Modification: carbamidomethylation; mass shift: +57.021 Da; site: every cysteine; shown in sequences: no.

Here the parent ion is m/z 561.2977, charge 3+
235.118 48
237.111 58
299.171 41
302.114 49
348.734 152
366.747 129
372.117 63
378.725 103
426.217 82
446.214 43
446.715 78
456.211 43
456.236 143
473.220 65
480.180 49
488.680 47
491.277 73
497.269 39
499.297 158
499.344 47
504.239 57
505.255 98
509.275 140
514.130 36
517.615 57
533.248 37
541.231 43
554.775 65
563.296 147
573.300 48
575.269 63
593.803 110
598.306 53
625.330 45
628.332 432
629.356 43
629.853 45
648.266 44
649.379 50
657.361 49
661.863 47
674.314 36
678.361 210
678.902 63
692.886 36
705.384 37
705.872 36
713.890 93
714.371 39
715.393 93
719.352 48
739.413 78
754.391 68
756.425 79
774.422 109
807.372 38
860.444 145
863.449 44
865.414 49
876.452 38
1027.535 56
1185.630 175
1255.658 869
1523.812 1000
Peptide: SAPAVATGDGVKEPLNR 99%
Mods: none; Monoisotopic mass: 1680.8795 Da; Matched intensity: 38%; Bonds covered: 9 of 16; Neutral mass: 1680.871 Da
Assigned peaks:
378.725	y6^2
497.269	b6
499.297	y4
628.332	y5
678.361	y13^2
705.384	y14-17^2
713.890	y14^2
739.413	y6-17
754.391	b16^2
756.425	y6
1027.535	y9
1185.630	y11
1523.812	y15

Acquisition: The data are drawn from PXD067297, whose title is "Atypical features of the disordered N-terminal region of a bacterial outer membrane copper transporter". Derived from Caulobacter vibrioides NA1000. Experimental condition: strain: NA1000; medium: PYE. Protease: trypsin. Source instrument: timsTOF Pro.